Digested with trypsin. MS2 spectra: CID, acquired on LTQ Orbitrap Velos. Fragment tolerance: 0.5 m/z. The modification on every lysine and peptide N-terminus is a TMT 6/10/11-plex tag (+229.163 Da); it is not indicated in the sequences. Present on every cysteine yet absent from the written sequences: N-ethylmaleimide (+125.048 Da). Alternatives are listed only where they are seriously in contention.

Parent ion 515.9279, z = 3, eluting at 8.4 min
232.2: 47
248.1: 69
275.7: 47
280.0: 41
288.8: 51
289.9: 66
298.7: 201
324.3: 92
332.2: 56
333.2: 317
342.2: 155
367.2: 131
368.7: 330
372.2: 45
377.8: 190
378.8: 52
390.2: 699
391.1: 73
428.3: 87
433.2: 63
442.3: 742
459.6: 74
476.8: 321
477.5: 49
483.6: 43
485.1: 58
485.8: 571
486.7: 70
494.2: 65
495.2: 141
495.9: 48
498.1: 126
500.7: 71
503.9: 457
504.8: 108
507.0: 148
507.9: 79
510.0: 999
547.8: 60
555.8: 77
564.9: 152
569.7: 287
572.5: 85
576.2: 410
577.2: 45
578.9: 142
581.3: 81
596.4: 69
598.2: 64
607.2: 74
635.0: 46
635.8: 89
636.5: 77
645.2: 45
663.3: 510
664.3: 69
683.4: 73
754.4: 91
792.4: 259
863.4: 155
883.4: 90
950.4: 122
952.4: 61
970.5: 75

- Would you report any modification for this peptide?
  None.

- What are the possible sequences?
  HQTSAESWGTGR
Probability correct: 0.99

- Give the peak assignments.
  - 510.0: parent-H2O+++
- 442.3: b6++
- 390.2: y4
- 485.8: b7++
- 663.3: y6
- 576.2: y5
- 476.8: b7-H2O++
- 333.2: y3
- 569.7: b8-H2O++
- 792.4: y7
- 298.7: b3++
- 377.8: b5++
- 342.2: b4++
- 863.4: y8
- 578.9: b8++
- 495.2: b2
- 367.2: b1
- 950.4: y9
- 754.4: b5
- 883.4: b6
- 581.3: y11-H2O++
- 970.5: b7
- 607.2: b9++
- 391.1: y4 iso1
- 683.4: b4
- 248.1: b2++
- 596.4: b3
- 664.3: y6 iso1
- 952.4: b7-H2O
- 332.2: y6++
- 232.2: y2
- 372.2: y4-H2O
- 577.2: y5 iso1

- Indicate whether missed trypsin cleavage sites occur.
  No.